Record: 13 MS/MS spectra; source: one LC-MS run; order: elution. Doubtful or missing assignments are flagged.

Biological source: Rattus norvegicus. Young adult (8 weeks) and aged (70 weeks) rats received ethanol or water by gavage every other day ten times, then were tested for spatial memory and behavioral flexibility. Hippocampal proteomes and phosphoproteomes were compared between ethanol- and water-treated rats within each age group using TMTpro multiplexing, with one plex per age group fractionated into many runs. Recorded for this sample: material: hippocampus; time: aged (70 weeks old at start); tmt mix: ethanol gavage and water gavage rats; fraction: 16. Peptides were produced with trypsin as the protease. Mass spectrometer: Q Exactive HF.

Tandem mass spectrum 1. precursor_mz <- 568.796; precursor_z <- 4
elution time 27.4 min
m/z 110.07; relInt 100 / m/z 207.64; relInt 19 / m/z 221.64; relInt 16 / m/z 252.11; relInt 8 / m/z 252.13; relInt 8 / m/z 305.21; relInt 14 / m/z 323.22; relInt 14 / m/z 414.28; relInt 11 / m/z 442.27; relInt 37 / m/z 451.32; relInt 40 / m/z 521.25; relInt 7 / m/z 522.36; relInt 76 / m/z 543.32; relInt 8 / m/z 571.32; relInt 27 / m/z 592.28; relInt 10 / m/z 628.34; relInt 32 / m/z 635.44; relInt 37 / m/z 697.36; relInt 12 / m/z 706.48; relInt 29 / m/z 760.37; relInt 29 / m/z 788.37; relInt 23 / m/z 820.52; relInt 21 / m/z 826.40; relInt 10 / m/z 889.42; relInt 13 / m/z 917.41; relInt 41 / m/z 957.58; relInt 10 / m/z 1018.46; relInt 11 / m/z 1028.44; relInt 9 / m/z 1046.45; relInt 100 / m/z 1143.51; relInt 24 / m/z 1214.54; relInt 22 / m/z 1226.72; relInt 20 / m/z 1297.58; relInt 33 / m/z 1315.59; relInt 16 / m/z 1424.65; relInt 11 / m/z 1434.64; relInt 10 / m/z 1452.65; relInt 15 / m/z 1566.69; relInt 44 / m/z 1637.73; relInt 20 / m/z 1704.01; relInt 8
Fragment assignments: y1 +K[+304.2071] 451.32, y2 +A 522.36, y3 +L 635.44, y4 +A 706.48, y5 +N 820.52, y6 +H 957.58, y9 +PAT 1226.72, b1 +[+304.2071]-H 442.27, b1^2 221.64, b2 +E 571.32, b3 +G 628.34, b4 +C[+57.0215] 788.37, b5 +E 917.41, b6 +E 1046.45, b7 +P 1143.51, b8 +A 1214.54, b9 +T 1315.59, b10 +H 1452.65, b11 +N 1566.69, b12 +A 1637.73, b6-H2O 1028.44, b9-H2O 1297.58, b10-H2O 1434.64, a1 414.28, a2 543.32, a4 760.37, a5 889.42, a6 1018.46, a10 1424.65, int. HN 252.11, int. PATHN 521.25, int. PATHNA 592.28, imm H 110.07, intact tag 305.21
Top hit: [+304.2071]-HEGC[+57.0215]EEPATHNALAK[+304.2071]
P(correct): 0.99
Chemical formula: C84[13C]14H156N24[15N]4O31S; Calculated monoisotopic mass: 2271.1563 Da; Protein's organism: Rattus norvegicus; Peptide ends: one end was not made by the enzyme

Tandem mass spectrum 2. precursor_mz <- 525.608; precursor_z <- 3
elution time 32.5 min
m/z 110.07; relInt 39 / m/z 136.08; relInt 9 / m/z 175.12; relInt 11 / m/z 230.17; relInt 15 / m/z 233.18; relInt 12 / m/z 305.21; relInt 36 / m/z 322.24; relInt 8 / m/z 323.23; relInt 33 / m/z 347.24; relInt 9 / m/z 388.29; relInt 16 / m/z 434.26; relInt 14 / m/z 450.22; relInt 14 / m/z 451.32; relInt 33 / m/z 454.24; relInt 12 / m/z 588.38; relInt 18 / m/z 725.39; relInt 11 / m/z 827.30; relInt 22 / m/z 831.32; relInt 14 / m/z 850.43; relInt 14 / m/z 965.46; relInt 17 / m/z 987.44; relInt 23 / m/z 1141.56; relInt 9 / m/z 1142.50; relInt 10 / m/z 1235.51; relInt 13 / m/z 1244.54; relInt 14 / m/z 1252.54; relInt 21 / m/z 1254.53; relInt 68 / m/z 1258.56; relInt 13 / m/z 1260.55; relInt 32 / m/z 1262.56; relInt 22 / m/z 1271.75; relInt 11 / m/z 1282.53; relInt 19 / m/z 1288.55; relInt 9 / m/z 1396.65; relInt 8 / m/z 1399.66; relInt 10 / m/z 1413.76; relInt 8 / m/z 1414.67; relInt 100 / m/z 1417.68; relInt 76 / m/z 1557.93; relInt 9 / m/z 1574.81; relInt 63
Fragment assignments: y1 +K[+304.2071] 451.32, y2 +H 588.38, y3 +D[+21.9819] 725.39, y7 1141.56, b1 +[+304.2071]-E 434.26, b5 850.43, b6 +D[+21.9819] 987.44, precursor 1574.81, imm H 110.07, intact tag 305.21
Top hit: [+304.2071]-EVAMDDHK[+304.2071], carrying a sodium ion in place of a proton (+21.982 Da) at an undetermined site
P(correct): 0.90
Protein's organism: Rattus norvegicus

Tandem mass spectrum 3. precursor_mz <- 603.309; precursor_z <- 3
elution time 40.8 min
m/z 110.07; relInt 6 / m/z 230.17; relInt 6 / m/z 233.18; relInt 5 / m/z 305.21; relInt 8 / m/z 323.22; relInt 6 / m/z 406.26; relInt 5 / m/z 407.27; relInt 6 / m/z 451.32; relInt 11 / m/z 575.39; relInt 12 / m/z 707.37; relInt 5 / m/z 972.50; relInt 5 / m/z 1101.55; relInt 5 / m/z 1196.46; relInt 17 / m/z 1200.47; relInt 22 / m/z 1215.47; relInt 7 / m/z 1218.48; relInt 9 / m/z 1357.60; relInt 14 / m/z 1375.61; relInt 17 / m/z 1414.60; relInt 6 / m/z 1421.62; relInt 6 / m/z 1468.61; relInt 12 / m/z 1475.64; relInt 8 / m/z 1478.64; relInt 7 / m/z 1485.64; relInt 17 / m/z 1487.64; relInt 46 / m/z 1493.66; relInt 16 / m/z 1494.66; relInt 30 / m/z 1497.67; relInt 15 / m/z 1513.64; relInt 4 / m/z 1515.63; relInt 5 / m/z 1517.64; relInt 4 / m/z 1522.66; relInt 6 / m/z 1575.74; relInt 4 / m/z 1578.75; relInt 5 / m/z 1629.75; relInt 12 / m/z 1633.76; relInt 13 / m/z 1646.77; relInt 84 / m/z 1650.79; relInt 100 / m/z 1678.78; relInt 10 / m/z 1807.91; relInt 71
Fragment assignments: no assignments
Top hit: no peptide assigned

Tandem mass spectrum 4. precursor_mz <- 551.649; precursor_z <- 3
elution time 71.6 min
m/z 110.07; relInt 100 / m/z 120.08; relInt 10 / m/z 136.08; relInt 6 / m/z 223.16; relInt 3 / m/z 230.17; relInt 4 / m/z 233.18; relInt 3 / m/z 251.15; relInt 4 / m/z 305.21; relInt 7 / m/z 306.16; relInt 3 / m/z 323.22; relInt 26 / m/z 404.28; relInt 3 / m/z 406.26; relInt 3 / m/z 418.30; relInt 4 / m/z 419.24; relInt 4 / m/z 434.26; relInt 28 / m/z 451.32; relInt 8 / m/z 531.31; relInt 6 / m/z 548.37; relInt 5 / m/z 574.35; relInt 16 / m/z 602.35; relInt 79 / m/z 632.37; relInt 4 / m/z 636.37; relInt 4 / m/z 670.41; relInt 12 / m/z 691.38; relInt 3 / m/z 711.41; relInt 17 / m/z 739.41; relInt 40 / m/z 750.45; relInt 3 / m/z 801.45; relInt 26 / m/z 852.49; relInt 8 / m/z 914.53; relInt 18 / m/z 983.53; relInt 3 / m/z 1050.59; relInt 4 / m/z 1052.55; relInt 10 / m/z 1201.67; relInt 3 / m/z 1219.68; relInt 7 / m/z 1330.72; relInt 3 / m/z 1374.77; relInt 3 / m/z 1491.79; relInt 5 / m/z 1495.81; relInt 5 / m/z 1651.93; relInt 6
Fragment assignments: y1 +K[+304.2071] 451.32, y3 +E[+21.9819]H 739.41, y4 +L 852.49, y7 +PRN 1219.68, b1 +[+304.2071]-E 434.26, b2 +P 531.31, b4 +RN 801.45, b5 +L 914.53, y7-H2O 1201.67, a1 406.26, imm H 110.07, intact tag 305.21
Top hit: [+304.2071]-EPRNLEHK[+304.2071] with a sodium ion in place of a proton (+21.982 Da); the site is not settled
P(correct): 0.60
Also possible: [+304.2071]-EPRNLHEK[+304.2071] with a sodium ion in place of a proton (+21.982 Da); the site is not settled (prob. 0.25)
These differ by one swap of neighbours.

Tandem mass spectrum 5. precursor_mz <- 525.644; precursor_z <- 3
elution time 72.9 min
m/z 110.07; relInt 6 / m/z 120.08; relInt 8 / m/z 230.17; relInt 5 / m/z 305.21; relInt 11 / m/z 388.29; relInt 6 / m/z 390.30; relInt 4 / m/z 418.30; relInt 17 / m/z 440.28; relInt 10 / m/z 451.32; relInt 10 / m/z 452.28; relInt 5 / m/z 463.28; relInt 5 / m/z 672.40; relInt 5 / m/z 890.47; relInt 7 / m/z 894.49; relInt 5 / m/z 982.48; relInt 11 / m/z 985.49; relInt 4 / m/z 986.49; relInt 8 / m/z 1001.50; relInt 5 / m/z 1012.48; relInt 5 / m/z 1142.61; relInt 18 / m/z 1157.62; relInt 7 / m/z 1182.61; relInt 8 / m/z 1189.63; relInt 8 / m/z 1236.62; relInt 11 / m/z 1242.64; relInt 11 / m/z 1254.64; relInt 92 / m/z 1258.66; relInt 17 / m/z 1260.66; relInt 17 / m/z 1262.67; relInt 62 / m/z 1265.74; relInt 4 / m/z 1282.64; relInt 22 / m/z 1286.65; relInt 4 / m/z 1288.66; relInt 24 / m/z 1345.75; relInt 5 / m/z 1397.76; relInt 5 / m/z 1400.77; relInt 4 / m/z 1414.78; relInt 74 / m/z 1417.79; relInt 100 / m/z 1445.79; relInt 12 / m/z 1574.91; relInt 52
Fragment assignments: no assignments
Top hit: unidentified

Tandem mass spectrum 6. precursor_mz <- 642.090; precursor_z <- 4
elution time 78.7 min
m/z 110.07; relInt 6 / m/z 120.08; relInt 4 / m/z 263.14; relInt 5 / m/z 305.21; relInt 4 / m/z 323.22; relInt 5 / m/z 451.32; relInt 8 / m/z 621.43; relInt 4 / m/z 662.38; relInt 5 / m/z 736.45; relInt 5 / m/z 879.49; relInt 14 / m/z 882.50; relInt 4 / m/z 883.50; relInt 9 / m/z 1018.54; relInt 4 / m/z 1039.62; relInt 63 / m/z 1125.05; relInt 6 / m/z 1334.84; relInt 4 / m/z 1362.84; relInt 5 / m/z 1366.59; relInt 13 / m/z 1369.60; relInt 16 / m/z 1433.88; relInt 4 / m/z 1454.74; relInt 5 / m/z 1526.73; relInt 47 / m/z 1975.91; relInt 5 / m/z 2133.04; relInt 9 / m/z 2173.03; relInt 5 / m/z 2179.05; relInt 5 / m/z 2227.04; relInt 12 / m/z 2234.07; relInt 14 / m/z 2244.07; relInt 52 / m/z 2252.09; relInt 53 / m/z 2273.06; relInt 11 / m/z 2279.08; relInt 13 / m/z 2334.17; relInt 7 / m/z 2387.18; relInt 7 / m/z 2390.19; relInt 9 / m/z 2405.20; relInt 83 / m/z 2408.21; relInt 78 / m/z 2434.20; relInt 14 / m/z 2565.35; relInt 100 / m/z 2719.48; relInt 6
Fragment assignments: y1 +K[+304.2071] 451.32, y3 +GL 621.43, y4 +D 736.45, y6 +FR 1039.62, b4 662.38, b11 1526.73, precursor 2565.35, imm F 120.08, intact tag 305.21
Top hit: [+304.2071]-AGTQIENIEEDFRDGLK[+304.2071] with a sodium ion in place of a proton (+21.982 Da); the site is not settled
P(correct): 0.40

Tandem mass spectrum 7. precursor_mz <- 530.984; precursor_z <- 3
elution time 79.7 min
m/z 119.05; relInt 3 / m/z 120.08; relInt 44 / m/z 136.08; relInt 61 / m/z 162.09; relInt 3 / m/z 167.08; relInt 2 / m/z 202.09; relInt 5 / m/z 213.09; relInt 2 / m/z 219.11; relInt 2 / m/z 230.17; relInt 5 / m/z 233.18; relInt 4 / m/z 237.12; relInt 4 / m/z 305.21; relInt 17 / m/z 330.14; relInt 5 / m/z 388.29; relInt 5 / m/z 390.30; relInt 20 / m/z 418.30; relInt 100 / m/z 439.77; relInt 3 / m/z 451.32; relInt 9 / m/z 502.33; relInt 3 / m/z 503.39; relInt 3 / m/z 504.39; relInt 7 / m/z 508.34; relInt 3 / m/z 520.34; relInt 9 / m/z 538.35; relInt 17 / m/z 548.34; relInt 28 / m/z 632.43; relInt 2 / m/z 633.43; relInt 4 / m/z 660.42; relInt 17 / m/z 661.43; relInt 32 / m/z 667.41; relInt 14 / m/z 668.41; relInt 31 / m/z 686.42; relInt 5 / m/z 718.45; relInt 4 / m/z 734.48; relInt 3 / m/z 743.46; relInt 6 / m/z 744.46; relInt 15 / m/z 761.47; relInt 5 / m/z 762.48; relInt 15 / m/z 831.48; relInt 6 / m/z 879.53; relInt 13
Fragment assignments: y1 +K[+304.2071] 451.32, y2 +S[-18.0106] 520.34, y3 +F 667.41, b1 +[+304.2071]-L 418.30, b3 +IE 660.42, b4 +T 761.47, y2-H2O 502.33, b4-H2O 743.46, a1 390.30, a2 503.39, a3 632.43, imm F 120.08, imm Y 136.08, intact tag 305.21
Top hit: [+304.2071]-LIETYFS[-18.0106]K[+304.2071]
P(correct): 0.85
Chemical formula: C64[13C]14H121N11[15N]4O19; Calculated monoisotopic mass: 1589.9314 Da

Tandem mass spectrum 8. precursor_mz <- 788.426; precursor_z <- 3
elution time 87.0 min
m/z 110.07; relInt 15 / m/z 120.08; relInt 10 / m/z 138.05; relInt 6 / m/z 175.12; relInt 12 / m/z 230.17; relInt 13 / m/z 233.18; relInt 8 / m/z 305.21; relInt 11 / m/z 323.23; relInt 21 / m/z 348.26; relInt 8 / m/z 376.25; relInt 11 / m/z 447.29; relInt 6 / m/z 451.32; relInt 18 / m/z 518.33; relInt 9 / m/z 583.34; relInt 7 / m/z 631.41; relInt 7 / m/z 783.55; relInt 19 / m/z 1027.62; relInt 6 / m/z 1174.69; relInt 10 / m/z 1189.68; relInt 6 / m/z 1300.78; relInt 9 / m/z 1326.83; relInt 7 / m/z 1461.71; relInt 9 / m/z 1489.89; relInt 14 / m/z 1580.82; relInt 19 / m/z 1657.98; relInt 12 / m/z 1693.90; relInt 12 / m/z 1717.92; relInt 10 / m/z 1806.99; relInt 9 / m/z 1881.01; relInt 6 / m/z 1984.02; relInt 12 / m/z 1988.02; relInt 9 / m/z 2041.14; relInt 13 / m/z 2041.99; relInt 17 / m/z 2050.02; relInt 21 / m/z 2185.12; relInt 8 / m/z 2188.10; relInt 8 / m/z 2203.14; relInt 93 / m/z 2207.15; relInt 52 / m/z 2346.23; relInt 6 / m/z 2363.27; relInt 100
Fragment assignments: y1 +K[+304.2071] 451.32, y10 1461.71, y16 1988.02, b1 +[+304.2071]-A 376.25, b2 +A 447.29, b3 +A 518.33, b4 +L 631.41, a1 348.26, precursor 2363.27, intact tag 305.21
Top hit: [+304.2071]-AAALATVNAWAEQTGMK[+304.2071] with a sodium ion in place of a proton (+21.982 Da) (unlocalised)
P(correct): 0.40

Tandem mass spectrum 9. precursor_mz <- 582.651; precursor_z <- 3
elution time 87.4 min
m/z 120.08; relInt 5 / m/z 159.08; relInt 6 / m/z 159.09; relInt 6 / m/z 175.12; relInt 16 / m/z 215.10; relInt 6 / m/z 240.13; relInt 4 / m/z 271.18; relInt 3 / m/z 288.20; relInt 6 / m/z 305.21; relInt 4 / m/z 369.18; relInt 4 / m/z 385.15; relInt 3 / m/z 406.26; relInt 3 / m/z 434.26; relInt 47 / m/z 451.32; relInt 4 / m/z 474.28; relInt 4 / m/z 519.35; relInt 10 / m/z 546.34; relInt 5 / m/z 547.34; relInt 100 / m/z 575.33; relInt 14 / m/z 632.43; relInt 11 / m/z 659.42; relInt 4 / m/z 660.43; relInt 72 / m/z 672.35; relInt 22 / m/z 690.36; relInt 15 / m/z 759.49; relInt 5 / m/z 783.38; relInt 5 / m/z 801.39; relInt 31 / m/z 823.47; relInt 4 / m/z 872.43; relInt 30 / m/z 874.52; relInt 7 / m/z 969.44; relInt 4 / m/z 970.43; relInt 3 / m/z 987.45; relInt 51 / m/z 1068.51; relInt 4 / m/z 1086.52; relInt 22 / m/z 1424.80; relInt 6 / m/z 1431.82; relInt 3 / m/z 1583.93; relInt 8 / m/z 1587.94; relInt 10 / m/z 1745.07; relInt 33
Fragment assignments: y1 +R 175.12, y2 +I 288.20, y3 +W 474.28, y4 +T 575.33, y5 +D 690.36, y6 +E[-18.0106] 801.39, y7 +A 872.43, y8 +D 987.45, y9 +V 1086.52, b1 +[+304.2071]-E 434.26, b2 +L 547.34, b3 +I 660.43, b4 +V 759.49, b5 +D 874.52, y2-NH3 271.18, y5-H2O 672.35, y6-H2O 783.38, y8-H2O 969.44, y8-NH3 970.43, y9-H2O 1068.51, a1 406.26, a2 519.35, a3 632.43, int. VD 215.10, imm W 159.09, intact tag 305.21
Top hit: [+304.2071]-ELIVDAE[-18.0106]DTWIR
P(correct): 0.80
Also possible: [+304.2071]-ELIVDAED[-18.0106]TWIR (prob. 0.10)
Localization is not certain.
Protein's organism: Rattus norvegicus

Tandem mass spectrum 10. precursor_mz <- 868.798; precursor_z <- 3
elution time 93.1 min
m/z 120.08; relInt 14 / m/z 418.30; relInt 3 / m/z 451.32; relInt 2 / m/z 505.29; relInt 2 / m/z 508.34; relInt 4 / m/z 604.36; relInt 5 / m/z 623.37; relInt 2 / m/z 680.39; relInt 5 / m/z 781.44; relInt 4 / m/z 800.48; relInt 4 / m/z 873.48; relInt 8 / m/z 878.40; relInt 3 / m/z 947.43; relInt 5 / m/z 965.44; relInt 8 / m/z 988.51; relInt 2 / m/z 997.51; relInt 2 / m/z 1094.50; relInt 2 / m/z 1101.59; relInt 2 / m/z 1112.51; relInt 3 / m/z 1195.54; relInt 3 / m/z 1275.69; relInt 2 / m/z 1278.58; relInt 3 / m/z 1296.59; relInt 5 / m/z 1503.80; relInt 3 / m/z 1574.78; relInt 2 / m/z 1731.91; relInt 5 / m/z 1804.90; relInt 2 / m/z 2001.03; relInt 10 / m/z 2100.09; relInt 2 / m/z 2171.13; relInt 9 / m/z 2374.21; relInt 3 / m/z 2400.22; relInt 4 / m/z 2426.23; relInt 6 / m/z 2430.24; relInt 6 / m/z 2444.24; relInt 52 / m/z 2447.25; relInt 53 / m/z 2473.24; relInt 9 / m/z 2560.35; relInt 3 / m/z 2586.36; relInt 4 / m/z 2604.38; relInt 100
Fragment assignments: y9 873.48, y10 +D 988.51, y11 +I 1101.59, y17 1804.90, y19 +PV 2001.03, y20 +V 2100.09, y21 +A 2171.13, b2 +[+304.2071]-EA 505.29, b3 +V 604.36, b5 +PV 800.48, b9 1275.69, b11 +VE 1503.80, b13 +ID 1731.91, precursor 2604.38
Top hit: [+304.2071]-EAVPVPVQEVEIDATTALSGPR with a sodium ion in place of a proton (+21.982 Da); the site is not settled
P(correct): 0.40

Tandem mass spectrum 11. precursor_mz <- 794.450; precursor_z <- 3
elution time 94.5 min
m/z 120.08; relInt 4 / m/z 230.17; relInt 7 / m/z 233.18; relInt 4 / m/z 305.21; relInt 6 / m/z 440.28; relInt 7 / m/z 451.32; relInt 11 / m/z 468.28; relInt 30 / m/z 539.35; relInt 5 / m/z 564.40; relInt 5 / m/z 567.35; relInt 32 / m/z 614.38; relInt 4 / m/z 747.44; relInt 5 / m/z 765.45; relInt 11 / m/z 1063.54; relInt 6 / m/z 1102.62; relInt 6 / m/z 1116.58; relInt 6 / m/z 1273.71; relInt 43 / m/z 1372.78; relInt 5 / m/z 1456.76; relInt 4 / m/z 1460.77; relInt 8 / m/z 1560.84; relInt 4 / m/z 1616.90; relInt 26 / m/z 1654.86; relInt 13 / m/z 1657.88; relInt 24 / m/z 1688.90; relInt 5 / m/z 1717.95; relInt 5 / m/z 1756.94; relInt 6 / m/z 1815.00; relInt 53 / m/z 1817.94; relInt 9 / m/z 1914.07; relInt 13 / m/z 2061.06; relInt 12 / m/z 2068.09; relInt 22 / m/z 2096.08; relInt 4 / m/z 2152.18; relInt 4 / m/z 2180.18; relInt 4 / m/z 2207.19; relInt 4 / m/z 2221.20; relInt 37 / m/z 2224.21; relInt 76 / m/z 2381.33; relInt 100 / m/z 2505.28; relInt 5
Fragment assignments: no assignments
Top hit: unassigned

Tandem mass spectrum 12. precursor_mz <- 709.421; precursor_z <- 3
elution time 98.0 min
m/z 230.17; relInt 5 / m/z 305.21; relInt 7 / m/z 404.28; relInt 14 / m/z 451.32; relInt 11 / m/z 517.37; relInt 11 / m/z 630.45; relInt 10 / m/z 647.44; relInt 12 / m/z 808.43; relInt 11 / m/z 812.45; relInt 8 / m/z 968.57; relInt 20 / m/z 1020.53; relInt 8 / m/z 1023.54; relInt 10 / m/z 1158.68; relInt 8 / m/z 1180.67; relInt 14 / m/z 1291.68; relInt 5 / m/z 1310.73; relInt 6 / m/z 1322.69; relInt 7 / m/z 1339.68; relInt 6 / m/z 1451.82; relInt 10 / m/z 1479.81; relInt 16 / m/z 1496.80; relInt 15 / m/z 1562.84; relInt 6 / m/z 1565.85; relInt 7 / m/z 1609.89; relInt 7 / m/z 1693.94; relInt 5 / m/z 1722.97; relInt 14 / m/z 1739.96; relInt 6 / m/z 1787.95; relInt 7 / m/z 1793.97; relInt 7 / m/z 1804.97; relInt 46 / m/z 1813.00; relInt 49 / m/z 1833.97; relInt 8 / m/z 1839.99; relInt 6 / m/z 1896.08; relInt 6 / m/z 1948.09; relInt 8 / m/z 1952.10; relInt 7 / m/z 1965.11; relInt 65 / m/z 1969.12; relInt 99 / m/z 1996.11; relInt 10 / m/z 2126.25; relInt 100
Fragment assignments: y1 +K[+304.2071] 451.32, y3 +PV 647.44, y9 1310.73, y10 +W 1496.80, y11 +I 1609.89, y12 +L 1722.97, b1 +[+304.2071]-V 404.28, b2 +L 517.37, b3 +I 630.45, b7 1180.67, b10 +IGE 1479.81, a10 1451.82, precursor 2126.25, intact tag 305.21
Top hit: [+304.2071]-VLIWNLDIGEPVK[+304.2071] with a sodium ion in place of a proton (+21.982 Da); the site is not settled
P(correct): 0.90
Protein's organism: Rattus norvegicus

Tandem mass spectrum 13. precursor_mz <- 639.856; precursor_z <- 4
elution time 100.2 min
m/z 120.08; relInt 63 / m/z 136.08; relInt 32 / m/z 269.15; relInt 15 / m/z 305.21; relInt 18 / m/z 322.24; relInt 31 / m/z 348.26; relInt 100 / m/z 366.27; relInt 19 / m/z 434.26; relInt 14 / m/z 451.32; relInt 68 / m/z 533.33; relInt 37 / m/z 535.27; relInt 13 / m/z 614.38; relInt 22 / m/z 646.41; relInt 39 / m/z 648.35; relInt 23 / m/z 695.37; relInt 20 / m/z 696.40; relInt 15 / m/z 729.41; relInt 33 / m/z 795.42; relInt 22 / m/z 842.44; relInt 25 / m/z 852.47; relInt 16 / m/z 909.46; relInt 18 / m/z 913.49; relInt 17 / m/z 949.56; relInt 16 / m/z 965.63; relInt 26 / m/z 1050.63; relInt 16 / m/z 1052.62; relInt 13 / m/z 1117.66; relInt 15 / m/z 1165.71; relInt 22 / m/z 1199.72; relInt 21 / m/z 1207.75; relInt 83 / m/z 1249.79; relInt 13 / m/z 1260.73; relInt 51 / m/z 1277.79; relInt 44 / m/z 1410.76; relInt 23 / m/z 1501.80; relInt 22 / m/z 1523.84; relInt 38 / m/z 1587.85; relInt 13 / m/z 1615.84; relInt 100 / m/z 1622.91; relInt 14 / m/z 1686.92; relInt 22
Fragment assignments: no assignments
Top hit: unknown